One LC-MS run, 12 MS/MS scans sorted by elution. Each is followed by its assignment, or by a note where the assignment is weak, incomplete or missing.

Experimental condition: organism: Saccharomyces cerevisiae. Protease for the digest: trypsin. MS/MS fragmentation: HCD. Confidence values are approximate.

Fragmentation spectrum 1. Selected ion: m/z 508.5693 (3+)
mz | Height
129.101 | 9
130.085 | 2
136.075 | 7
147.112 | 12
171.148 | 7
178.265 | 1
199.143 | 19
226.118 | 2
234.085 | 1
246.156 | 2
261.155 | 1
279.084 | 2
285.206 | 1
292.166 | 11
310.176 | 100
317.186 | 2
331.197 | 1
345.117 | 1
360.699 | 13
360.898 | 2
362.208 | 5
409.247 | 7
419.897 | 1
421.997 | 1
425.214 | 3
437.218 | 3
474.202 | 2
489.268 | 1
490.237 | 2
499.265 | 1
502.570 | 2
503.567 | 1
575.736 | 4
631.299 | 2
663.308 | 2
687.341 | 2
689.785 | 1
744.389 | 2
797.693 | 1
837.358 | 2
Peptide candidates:
#1 RKSEGEC[+71.0371]C[+71.0371]DLNK: fairly high
Interpreted peaks: 147.112 y1, 261.155 y2, 489.268 y4, 663.308 y5, 837.358 y6, 285.206 b2, 687.341 b6, 575.736 b9^2, 129.101 y1-H2O, 130.085 y1-NH3, 502.570 parent-H2O^3

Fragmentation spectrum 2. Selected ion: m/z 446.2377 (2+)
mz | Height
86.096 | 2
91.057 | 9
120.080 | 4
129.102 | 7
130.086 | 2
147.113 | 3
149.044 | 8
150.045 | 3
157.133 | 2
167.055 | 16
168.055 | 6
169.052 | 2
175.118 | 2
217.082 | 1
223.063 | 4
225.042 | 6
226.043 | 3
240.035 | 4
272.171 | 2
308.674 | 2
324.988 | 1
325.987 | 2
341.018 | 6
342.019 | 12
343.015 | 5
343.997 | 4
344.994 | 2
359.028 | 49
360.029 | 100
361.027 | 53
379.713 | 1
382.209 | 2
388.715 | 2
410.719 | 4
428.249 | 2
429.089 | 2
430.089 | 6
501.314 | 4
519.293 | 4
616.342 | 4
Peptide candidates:
#1 AGFDTKPR: fairly high
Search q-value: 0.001
Interpreted peaks: 175.118 y1, 272.171 y2, 501.314 y4, 616.342 y5, 308.674 y5^2, 382.209 y6^2, 410.719 y7^2, 120.080 F immonium

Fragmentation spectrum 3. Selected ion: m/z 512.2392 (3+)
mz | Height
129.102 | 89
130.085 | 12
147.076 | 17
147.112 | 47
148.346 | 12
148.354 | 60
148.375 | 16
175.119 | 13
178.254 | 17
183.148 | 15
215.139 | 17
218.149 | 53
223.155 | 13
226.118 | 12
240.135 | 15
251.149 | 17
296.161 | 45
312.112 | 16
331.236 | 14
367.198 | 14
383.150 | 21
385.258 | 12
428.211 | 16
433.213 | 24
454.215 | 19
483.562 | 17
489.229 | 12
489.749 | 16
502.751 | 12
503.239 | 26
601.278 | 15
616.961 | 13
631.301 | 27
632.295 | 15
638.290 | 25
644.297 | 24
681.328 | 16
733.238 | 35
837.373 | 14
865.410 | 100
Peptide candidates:
#1 SSAC[+71.0371]HIPHQC[+71.0371]GPR: fairly high
Interpreted peaks: 175.119 y1, 503.239 y4, 631.301 y5, 865.410 y7, 433.213 y7^2, 489.749 y8^2, 454.215 y11^3, 147.076 a2, 383.150 AC[+71.0371]H internal

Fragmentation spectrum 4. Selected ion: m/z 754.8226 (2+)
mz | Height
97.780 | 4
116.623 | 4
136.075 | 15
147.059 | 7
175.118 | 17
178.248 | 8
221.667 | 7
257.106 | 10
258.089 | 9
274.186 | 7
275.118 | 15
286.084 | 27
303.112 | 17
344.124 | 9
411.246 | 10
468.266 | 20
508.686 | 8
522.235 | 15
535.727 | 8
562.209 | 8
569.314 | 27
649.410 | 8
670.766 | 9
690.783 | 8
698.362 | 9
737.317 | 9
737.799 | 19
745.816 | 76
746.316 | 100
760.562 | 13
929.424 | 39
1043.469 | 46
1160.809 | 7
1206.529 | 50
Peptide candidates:
#1 QC[+71.0371]YNC[+71.0371]GETGHVR: fairly high
Interpreted peaks: 175.118 y1, 274.186 y2, 411.246 y3, 468.266 y4, 569.314 y5, 698.362 y6, 929.424 y8, 1043.469 y9, 522.235 y9^2, 1206.529 y10, 690.783 y11^2, 303.112 b2, 286.084 b2-NH3, 562.209 b4-H2O, 275.118 a2, 745.816 parent-H2O^2, 746.316 parent-NH3^2, 136.075 Y immonium

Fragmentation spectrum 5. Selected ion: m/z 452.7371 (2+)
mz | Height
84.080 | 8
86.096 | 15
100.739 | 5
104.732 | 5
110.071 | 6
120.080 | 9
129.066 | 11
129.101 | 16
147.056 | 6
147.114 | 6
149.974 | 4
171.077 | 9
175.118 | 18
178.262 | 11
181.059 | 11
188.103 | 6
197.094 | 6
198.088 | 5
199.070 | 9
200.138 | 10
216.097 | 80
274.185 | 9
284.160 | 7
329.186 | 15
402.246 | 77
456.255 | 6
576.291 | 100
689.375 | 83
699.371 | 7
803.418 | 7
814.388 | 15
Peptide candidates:
#1 TNLC[+71.0371]GAVR: fairly high
Interpreted peaks: 175.118 y1, 274.185 y2, 402.246 y4, 576.291 y5, 689.375 y6, 803.418 y7, 216.097 b2, 329.186 b3, 198.088 b2-H2O, 199.070 b2-NH3, 188.103 a2, 129.066 GA internal, 86.096 L/I immonium

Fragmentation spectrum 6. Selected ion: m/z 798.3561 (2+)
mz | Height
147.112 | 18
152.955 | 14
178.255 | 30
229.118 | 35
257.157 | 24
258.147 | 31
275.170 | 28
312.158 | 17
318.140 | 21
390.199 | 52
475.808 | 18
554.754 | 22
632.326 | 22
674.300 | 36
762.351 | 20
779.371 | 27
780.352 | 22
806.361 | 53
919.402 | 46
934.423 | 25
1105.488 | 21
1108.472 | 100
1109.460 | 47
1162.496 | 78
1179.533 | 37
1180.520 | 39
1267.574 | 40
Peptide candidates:
#1 IDTSAC[+71.0371]QC[+71.0371]EIDQK: fairly high
Interpreted peaks: 147.112 y1, 275.170 y2, 390.199 y3, 632.326 y5, 806.361 y6, 934.423 y7, 1108.472 y8, 1179.533 y9, 229.118 b2, 258.147 y2-NH3, 1162.496 y9-NH3, 312.158 b3-H2O

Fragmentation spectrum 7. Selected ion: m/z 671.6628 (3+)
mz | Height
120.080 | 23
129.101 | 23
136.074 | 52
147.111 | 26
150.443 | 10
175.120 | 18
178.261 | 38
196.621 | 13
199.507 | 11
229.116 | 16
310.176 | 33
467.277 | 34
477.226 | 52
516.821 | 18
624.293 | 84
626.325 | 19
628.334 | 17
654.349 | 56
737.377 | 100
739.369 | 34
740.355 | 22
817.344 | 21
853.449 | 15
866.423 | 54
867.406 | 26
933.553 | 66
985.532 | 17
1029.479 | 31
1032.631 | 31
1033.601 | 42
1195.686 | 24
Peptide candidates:
#1 EAIEKGEINYELFC[+71.0371]GAR: fairly high
Interpreted peaks: 175.120 y1, 477.226 y4, 624.293 y5, 737.377 y6, 866.423 y7, 1029.479 y8, 628.334 b6, 739.369 b7-H2O, 740.355 b7-NH3, 120.080 F immonium, 136.074 Y immonium

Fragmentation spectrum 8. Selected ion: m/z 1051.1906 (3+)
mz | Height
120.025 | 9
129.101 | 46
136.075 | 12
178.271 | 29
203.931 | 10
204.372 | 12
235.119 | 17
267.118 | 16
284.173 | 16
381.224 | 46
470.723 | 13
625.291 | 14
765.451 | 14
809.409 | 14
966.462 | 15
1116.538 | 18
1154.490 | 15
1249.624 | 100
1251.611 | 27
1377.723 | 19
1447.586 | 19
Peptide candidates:
#1 STYQESLHGISEDLTLKPVSSATYYPHK: low
Interpreted peaks: 284.173 y2, 381.224 y3, 966.462 y8, 1249.624 y11, 1377.723 y12, 1116.538 b10, 129.101 y1-H2O, 235.119 PH internal, 136.075 Y immonium

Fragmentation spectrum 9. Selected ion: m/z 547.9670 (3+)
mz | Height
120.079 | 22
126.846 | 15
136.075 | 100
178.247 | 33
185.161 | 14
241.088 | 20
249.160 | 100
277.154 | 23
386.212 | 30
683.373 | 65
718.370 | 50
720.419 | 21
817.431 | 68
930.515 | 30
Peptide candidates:
#1 YLLANHLVANFPNR: fairly high
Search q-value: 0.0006
Interpreted peaks: 386.212 y3, 817.431 y7, 930.515 y8, 683.373 y12^2, 277.154 b2, 249.160 a2, 120.079 F immonium, 136.075 Y immonium

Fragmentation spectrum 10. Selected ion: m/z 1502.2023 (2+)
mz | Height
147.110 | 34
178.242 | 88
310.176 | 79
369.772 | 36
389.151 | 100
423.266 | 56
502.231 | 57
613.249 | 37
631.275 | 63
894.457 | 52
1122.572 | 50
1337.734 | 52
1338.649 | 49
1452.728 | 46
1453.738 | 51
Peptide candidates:
#1 VC[+71.0371]DIEYEQLC[+71.0371]NVDSKDINEDILYK: fairly high
Interpreted peaks: 310.176 y2, 423.266 y3, 894.457 y7, 1122.572 y9, 1452.728 y12, 389.151 b3, 502.231 b4, 631.275 b5, 1453.738 y12+i

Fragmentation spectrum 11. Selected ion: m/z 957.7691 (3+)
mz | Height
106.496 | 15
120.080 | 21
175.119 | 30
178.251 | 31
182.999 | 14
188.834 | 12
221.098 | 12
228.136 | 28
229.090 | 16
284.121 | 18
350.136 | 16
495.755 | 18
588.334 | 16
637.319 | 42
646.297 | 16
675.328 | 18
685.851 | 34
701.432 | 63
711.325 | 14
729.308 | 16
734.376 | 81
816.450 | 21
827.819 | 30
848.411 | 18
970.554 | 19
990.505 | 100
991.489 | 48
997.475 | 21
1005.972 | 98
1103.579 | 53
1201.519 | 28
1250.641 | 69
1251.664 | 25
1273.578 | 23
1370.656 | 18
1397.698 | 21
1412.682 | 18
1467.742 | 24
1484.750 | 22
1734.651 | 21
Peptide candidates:
#1 INNETC[+71.0371]DPGEENSFFIC[+71.0371]DLGEVKR: fairly high
Interpreted peaks: 175.119 y1, 701.432 y6, 816.450 y7, 990.505 y8, 495.755 y8^2, 1103.579 y9, 1250.641 y10, 1397.698 y11, 1484.750 y12, 1005.972 y17^2, 228.136 b2, 1467.742 y12-NH3, 734.376 y12-NH3^2, 997.475 y17-NH3^2, 229.090 NN internal, 284.121 PGE internal, 120.080 F immonium

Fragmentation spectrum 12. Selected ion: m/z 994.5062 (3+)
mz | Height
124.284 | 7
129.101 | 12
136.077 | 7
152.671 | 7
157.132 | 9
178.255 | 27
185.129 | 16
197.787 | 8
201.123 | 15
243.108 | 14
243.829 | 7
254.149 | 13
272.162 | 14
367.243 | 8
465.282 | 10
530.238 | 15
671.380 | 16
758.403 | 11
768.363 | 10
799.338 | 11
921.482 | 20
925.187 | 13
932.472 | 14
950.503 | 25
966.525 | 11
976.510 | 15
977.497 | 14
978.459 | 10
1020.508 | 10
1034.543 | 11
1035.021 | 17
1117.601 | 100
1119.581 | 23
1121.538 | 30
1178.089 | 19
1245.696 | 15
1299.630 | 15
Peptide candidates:
#1 AISLNQLC[+71.0371]SDELSQYKPVYSPQLSAR: fairly high
Interpreted peaks: 671.380 y6, 921.482 y8, 1117.601 y10, 1245.696 y11, 1121.538 y19^2, 1178.089 y20^2, 185.129 b2, 272.162 b3, 254.149 b3-H2O, 157.132 a2, 201.123 IS internal, 243.108 NQ internal, 530.238 NQLC[+71.0371] internal, 136.077 Y immonium